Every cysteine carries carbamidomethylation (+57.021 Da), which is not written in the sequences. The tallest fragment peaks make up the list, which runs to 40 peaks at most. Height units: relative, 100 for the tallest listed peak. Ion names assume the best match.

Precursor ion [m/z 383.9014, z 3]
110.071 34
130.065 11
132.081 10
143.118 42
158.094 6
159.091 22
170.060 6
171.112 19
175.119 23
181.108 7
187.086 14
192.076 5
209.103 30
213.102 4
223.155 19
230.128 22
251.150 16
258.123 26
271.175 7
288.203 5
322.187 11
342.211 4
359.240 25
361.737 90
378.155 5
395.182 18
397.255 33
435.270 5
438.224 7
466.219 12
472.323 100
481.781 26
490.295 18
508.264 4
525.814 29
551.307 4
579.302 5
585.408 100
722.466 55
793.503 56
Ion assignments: 472.323 y(4); 585.408 y(5); 361.737 y(6)++; 793.503 y(7); 722.466 y(6); 143.118 a(2); 110.071 immonium H; 397.255 y(7)++; 209.103 internal AH; 525.814 y(9)++; 481.781 y(8)-NH3++; 258.123 internal AW; 359.240 y(3); 175.119 y(1); 159.091 immonium W; 230.128 internal AW-CO; 171.112 b(2); 223.155 internal HI-CO; 490.295 y(8)++; 395.182 internal WAH; 251.150 internal HI; 466.219 internal AWAH; 322.187 internal AHI; 181.108 internal AH-CO; 271.175 y(2)-NH3; 158.094 y(1)-NH3; 435.270 internal AHIL; 288.203 y(2); 342.211 y(3)-NH3; 508.264 internal WAHI
Best candidate: VAWAHILALR (high, 99%)
Chemical formula: C55H88N16O11
Calculated monoisotopic mass: 1148.6818 Da
Mass error: +0.5 ppm
Explained intensity: 92%
Residues whose order the peaks leave open: none

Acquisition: Species sampled: Homo sapiens. How were the ions fragmented? By HCD.